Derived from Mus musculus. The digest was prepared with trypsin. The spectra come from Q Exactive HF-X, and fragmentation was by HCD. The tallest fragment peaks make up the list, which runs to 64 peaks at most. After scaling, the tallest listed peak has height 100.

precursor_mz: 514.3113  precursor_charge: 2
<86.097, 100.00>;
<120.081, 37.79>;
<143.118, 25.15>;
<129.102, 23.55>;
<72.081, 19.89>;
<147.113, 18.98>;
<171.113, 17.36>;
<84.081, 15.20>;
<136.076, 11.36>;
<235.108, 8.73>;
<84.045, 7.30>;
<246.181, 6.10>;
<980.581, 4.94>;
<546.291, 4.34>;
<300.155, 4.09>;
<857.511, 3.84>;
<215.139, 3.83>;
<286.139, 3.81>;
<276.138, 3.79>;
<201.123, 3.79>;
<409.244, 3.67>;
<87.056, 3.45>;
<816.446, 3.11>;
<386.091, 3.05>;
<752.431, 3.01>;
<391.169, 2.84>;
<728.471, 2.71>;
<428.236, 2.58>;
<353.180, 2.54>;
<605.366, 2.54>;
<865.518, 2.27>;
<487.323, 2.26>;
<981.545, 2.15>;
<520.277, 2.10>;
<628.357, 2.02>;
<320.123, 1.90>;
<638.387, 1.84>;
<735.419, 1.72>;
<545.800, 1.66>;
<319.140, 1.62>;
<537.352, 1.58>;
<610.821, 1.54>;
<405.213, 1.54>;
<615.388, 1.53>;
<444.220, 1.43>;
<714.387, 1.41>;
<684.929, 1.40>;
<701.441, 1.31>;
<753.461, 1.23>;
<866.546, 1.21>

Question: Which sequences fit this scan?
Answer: AVELQLQVK (prob. 99%)

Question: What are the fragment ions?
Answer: 86.10 is L/I immonium, 143.12 is a2, 129.10 is y1-H2O, 72.08 is V immonium, 147.11 is y1, 171.11 is b2, 84.08 is K-NH3 immonium, 84.05 is E-H2O immonium, 246.18 is y2, 300.16 is b3, 857.51 is y7, 728.47 is y6, 487.32 is y4, 615.39 is y5
Probable second peptide in the scan: LGDFQDLNTKYVK (3+, m/z 514.27): 286.14 is b3, 409.24 is y3, 638.39 is y5, 752.43 is y6, 865.52 is y7